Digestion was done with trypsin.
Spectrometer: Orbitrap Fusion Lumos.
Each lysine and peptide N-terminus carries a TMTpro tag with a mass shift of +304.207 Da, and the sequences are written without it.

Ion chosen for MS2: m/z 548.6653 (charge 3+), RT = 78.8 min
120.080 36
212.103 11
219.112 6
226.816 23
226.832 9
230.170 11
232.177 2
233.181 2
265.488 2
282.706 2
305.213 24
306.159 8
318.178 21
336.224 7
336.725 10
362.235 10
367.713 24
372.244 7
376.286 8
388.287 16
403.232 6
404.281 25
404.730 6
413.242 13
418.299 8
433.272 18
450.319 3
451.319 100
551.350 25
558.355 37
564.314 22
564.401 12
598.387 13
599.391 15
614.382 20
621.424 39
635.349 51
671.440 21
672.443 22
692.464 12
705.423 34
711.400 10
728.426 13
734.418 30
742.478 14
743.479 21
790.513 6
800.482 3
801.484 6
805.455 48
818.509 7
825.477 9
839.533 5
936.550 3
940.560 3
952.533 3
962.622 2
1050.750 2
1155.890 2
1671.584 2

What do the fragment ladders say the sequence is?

The precursor has m/z 548.6653 and charge 3+, which gives a neutral mass of 1642.974 Da.

With water plus a proton (19.018) as the starting point, the y ladder from the C-terminus reads:
y1 451.319: +432.301 = K(+304.21)
y2 564.401: +113.082 = L/I
y3 621.424: +57.023 = G
y4 692.464: +71.040 = A
y5 839.533: +147.069 = F
Intact peptide (MH+) less the final y ion: 804.45 = an unread stretch

From the N-terminus, the b series, with one proton (1.007) as its origin:
b1 433.272: +432.265 = Q with the terminal +304.21
b2 564.314: +131.042 = M
b3 635.349: +71.035 = A
b4 734.418: +99.069 = V
b5 805.455: +71.037 = A

It matches QMAVAFAGLK, which is 1642.973 Da by calculation. The steps do not tell L from I, so the letters chosen there are not shown by the ladders.

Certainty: confident, 99%
Assignments:
- 120.080: F immonium
- 219.112: internal AF
- 282.706: y2++
- 305.213: whole tag
- 318.178: internal VAF
- 433.272: b1+
- 451.319: y1+
- 564.314: b2+
- 564.401: y2+
- 621.424: y3+
- 635.349: b3+
- 692.464: y4+
- 734.418: b4+
- 805.455: b5+
- 839.533: y5+